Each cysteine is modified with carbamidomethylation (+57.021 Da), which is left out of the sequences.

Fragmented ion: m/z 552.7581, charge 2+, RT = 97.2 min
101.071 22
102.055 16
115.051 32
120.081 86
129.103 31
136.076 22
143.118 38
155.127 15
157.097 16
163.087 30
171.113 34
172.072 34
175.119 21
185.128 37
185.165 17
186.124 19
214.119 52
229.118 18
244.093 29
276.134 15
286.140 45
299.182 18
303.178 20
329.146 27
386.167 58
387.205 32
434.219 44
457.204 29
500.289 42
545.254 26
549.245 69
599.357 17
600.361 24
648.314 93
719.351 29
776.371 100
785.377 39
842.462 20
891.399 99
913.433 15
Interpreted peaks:
143.118,int(AV-CO)
171.113,int(AV)
175.119,y1
186.124,a2
214.119,b2
229.118,int(LD)
244.093,int(DGA)
286.140,int(LDG)
303.178,y3
329.146,b3
386.167,b4
434.219,y4
457.204,b5
549.245,y5
648.314,y6
719.351,y7
776.371,y8
891.399,y9
Candidates:
1. [+43.0058]-GLDGAVDMGAR | 99%
Mods: carbamylation on the N-terminus
Molecular formula: C43H73N15O17S
Monoisotopic mass: 1103.5030 Da
Precursor mass error: -1.2 ppm
Bonds covered: 8 of 10
Protein's organism: Homo sapiens
Precursor neutral mass: 1103.502 Da

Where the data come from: Material from Homo sapiens was analysed. Sample details: material: cells; strain: 143B.TK- and its rho0 derivative (mixed); method: SILAC labelling, Q Exactive; silac mix: rho0 cells versus parental 143B.TK- cells. The peptides come from proteins digested with trypsin. Fragmentation method: HCD.